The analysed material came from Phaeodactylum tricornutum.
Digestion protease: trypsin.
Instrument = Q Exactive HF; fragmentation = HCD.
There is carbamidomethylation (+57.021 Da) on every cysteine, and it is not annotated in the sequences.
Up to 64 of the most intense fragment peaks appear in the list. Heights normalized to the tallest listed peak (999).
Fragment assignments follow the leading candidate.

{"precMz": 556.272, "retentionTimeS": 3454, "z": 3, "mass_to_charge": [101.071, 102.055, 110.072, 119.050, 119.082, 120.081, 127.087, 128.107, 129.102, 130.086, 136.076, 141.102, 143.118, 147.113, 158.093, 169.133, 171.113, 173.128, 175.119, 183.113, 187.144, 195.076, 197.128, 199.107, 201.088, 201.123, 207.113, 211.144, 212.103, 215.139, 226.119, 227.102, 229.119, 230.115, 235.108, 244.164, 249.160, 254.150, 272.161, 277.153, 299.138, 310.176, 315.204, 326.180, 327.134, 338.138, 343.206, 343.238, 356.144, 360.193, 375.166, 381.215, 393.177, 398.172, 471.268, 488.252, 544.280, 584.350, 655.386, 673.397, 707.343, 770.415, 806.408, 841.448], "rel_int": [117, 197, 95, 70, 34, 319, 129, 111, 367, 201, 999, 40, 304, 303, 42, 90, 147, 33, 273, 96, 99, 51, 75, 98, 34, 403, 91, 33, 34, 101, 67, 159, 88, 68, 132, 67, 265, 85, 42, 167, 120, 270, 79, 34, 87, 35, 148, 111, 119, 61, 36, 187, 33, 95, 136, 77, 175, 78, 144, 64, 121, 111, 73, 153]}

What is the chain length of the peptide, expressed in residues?
Length: 13 residues.

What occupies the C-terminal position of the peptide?
Lysine, written K.

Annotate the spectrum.
m/z 101.07: imm Q
m/z 102.06: imm E
m/z 129.10: y(1)-H2O+
m/z 130.09: y(1)-NH3+
m/z 136.08: imm Y
m/z 147.11: y(1)+
m/z 249.16: a(2)+
m/z 277.15: b(2)+
m/z 310.18: y(2)+
m/z 338.14: PEE-H2O internal
m/z 356.14: PEE internal
m/z 360.19: b(3)-H2O+
m/z 375.17: YTQ-H2O internal
m/z 381.22: y(3)+
m/z 393.18: YTQ internal
m/z 398.17: YYA internal
m/z 488.25: b(4)-H2O+
m/z 544.28: y(4)+
m/z 707.34: y(5)+
m/z 806.41: y(6)+

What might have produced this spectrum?
LYTQPEEVYYAYK
How sure: almost certain

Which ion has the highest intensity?
It is imm Y at m/z 136.076: the immonium ion of tyrosine.

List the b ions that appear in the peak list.
b2.